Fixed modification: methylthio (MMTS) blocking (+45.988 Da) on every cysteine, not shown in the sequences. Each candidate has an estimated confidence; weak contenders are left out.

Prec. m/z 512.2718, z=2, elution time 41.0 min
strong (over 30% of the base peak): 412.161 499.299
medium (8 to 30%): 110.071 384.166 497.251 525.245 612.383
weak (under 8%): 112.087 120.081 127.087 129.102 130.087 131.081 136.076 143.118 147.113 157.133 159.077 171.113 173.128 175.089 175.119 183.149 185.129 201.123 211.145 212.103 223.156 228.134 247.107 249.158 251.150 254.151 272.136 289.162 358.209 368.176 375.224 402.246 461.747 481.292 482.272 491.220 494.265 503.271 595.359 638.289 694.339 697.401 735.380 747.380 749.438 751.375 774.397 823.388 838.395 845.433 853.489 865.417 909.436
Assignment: HLQNEINR - probable
Molecular formula: C42H70N16O14 | Error: +3.2 ppm | Explained intensity: 14% | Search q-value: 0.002 | Protein: Sacsin (Sacs, D4A1D3) | Order not fixed by the main ion series: H1-L2, Q3-E5
Marked peaks:
110.071  immonium H
112.087  immonium R-NH3
175.119  y1
223.156  a2
251.150  b2
272.136  y2-NH3
289.162  y2
402.246  y3
735.380  b6

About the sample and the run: Sample species: Rattus norvegicus. The sample: strain: BXH6 recombinant inbred; material: liver; genotype: wild type. Proteins were digested with trypsin. Acquisition details: instrument Orbitrap Exploris 480, fragmentation HCD.